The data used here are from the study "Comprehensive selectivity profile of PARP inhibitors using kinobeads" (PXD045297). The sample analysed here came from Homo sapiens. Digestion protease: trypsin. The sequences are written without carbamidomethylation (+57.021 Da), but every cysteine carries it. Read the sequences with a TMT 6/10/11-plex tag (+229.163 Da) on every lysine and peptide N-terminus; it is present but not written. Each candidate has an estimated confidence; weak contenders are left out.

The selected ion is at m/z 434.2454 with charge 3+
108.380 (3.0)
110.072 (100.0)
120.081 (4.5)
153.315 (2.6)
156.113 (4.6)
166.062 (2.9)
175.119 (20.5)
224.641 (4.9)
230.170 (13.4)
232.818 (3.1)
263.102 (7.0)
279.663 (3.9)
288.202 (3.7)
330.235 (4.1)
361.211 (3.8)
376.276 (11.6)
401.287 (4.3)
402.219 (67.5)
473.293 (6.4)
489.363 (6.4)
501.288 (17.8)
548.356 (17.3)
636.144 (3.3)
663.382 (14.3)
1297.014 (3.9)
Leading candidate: GDVHDFLLR, 0.99
Error: +0.4 ppm
Intensity explained: 83%
Bonds covered: 7 of 8
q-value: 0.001
Peptide ends: one end was not made by the enzyme
Peak identities: 110.07 is imm(H), 402.22 is b_2, 175.12 is y_1, 501.29 is b_3, 548.36 is y_4, 663.38 is y_5, 230.17 is cleaved tag, 263.10 is internal-DF, 473.29 is a_3, 120.08 is imm(F), 401.29 is y_3, 288.20 is y_2